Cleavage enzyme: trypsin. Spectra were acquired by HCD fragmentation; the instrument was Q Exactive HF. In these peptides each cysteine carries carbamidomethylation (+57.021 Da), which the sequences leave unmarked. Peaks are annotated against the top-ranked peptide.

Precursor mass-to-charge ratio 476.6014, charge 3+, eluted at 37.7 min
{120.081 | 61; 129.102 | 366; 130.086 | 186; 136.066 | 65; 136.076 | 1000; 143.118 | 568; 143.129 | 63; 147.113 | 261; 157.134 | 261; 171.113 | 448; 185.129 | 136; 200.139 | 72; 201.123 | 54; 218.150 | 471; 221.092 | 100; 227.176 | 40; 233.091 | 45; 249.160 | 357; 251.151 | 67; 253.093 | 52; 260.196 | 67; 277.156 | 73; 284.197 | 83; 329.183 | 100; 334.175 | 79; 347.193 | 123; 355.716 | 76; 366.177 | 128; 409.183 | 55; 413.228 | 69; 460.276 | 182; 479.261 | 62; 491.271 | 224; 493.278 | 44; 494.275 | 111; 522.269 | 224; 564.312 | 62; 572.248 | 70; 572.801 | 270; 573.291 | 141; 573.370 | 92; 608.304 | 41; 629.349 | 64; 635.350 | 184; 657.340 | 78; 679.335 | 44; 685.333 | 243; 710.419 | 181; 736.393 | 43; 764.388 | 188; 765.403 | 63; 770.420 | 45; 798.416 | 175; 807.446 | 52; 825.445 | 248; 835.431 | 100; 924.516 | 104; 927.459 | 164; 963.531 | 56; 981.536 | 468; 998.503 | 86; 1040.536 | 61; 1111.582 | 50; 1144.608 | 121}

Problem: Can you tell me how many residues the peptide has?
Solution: It has 13 residues.

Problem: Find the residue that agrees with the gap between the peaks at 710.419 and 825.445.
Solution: Peak-to-peak difference 115.026; matches aspartate (D), residue mass 115.027.

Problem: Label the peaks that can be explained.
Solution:
y(1): 147.11
y(2): 218.15
y(3): 347.19
y(4): 460.28
y(6): 710.42
y(6)++: 355.72
y(7): 825.45
y(7)++: 413.23
y(8): 924.52
y(9): 981.54
y(9)++: 491.27
y(10): 1144.61
y(10)++: 572.80
y(11)++: 629.35
b(2): 171.11
b(3): 284.20
y(1)-H2O: 129.10
y(1)-NH3: 130.09
y(2)-H2O: 200.14
y(2)-NH3: 201.12
y(3)-H2O: 329.18
y(9)-H2O: 963.53
a(2): 143.12
AL-CO internal: 157.13
AL internal: 185.13
YG internal: 221.09
LI internal: 227.18
LY-CO internal: 249.16
HL internal: 251.15
DH internal: 253.09
LY internal: 277.16
LYG internal: 334.18
DHL internal: 366.18
GVDH internal: 409.18
DHLI internal: 479.26
HLIE internal: 493.28
imm. Y: 136.08

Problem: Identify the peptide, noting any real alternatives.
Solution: VALYGVDHLIEAK
P(correct): 99%

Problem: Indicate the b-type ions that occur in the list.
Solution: b2 and b3.

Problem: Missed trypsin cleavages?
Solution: Zero.

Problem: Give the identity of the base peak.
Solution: The peak at m/z 136.076 is assigned to imm. Y, which represents the immonium ion of tyrosine.

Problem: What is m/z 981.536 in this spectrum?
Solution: It is y(9) at m/z 981.536: the last 9 residues (GVDHLIEAK), charge 1+.